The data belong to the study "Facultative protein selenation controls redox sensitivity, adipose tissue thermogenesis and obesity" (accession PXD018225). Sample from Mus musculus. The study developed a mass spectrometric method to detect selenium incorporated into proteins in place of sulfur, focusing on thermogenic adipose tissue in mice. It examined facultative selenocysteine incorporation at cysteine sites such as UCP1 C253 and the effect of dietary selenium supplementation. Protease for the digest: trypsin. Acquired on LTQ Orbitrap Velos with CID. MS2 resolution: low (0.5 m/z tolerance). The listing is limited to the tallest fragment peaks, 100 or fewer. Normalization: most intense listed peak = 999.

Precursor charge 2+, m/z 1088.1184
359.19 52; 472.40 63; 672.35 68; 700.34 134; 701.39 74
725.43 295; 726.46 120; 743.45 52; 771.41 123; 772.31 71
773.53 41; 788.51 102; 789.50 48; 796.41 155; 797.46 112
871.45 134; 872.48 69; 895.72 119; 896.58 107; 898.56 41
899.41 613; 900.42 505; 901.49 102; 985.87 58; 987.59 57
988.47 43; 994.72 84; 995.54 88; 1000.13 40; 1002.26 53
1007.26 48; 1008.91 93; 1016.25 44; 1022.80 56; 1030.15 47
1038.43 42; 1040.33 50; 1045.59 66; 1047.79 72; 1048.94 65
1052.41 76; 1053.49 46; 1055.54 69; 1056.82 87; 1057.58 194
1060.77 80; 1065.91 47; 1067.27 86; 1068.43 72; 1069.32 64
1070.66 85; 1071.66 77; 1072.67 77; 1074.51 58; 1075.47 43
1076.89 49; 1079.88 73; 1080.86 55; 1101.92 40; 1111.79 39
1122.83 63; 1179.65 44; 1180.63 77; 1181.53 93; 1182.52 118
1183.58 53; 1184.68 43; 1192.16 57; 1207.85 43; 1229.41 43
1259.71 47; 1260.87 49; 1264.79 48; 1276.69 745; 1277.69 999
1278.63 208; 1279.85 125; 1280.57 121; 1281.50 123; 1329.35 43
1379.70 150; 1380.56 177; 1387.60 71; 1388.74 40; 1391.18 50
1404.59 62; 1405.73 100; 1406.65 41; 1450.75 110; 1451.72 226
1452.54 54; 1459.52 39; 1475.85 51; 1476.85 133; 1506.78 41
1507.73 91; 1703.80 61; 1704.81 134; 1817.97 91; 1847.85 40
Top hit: (+229.16)-ELC(+125.05)AQPGQVVAPGALLVR (confidence 99%)
Chemical formula: C94[13C]4H164N25[15N]O27S; Monoisotopic mass: 2174.2084 Da; Precursor error: +6.3 ppm; Share of listed intensity explained: 36%; Cleavages seen: 11 of 17; Protein: RNA polymerase II subunit A C-terminal domain phosphatase (Ctdp1, Q7TSG2); Species: Mus musculus; Neutral mass: 2174.222 Da; Residues whose order the peaks leave open: P12-R18
Explained peaks: 1276.69 = y13, 899.41 = b5, 725.43 = y7, 796.41 = y8, 1379.70 = b10, 700.34 = b3, 871.45 = a5, 1281.50 = b9 M+1, 771.41 = b4, 1280.57 = b9, 726.46 = y7 M+1, 895.72 = y9, 1450.75 = b11, 1181.53 = b8, 994.72 = y10, 701.39 = b3 M+1, 772.31 = b4 M+1, 672.35 = a3, 472.40 = b2, 1703.80 = y16, 743.45 = a4, 359.19 = b1, 1475.85 = y15, 1259.71 = y13-NH3, 1053.49 = b7, 1179.65 = y12